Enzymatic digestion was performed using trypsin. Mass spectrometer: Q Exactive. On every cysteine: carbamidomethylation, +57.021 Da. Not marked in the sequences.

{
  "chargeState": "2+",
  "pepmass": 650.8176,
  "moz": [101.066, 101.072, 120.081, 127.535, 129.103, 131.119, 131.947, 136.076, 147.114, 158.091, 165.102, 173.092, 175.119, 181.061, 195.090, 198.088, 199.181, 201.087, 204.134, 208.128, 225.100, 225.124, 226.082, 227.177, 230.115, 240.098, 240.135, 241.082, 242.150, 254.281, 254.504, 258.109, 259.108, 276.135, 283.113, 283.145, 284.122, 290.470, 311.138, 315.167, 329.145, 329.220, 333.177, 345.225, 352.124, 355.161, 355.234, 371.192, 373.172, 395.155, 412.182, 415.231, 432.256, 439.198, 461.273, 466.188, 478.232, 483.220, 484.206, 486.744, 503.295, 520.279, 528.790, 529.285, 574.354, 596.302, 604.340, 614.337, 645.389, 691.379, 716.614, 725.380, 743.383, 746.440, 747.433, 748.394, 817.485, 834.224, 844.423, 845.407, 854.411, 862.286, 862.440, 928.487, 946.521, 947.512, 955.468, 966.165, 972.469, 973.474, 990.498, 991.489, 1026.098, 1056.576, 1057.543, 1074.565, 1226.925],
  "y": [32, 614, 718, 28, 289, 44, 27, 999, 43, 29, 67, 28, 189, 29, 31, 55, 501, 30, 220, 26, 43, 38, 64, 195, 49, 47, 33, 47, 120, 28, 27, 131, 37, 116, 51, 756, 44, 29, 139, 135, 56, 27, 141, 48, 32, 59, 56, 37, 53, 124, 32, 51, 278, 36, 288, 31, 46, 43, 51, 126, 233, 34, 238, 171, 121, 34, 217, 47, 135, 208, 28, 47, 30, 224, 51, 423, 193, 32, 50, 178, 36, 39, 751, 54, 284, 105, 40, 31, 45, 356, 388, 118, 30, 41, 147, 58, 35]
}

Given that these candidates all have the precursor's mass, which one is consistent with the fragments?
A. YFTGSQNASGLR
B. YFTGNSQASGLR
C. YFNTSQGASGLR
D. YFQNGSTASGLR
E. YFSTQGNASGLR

Answer: D

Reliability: 99%
Peak labels:
101.072	Imm-Q
120.081	Imm-F
136.076	Imm-Y
158.091	y1-NH3
173.092	int(TA)
175.119	y1
276.135	int(FQ)
283.145	a2
311.138	b2
345.225	y3
415.231	y4-NH3
432.256	y4
439.198	b3
486.744	y10-H2O++
503.295	y5
604.340	y6
691.379	y7
748.394	y8
844.423	y9-H2O
845.407	y9-NH3
862.440	y9
973.474	y10-NH3
990.498	y10